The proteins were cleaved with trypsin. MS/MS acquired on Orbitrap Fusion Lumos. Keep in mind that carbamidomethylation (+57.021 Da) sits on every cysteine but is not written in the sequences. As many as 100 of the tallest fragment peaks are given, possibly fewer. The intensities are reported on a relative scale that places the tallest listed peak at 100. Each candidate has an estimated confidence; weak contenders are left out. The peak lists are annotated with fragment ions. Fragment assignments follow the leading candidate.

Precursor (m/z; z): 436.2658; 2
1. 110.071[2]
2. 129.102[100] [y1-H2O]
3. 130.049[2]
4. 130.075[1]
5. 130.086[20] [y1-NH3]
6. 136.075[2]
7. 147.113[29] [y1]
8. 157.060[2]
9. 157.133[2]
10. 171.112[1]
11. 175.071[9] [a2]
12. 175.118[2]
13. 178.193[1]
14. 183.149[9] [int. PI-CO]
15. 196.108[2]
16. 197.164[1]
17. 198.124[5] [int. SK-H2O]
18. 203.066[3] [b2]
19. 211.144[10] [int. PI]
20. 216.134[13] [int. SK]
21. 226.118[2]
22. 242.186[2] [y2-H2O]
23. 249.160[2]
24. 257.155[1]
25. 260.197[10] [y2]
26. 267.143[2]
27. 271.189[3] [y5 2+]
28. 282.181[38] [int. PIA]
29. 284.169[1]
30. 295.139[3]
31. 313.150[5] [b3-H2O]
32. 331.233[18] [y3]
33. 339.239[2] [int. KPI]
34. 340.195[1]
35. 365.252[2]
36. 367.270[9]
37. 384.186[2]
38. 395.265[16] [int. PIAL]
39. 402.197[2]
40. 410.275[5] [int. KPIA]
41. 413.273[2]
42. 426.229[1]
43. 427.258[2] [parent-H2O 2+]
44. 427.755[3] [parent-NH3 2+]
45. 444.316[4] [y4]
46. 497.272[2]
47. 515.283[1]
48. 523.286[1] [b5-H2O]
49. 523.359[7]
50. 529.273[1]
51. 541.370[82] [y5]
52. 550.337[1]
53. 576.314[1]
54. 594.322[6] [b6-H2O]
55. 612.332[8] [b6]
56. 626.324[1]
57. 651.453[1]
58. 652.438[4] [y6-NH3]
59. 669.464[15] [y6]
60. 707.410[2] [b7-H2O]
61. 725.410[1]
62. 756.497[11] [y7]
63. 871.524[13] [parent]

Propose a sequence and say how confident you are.
#1 DSKPIALK [0.99]

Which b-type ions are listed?
b2 and b6.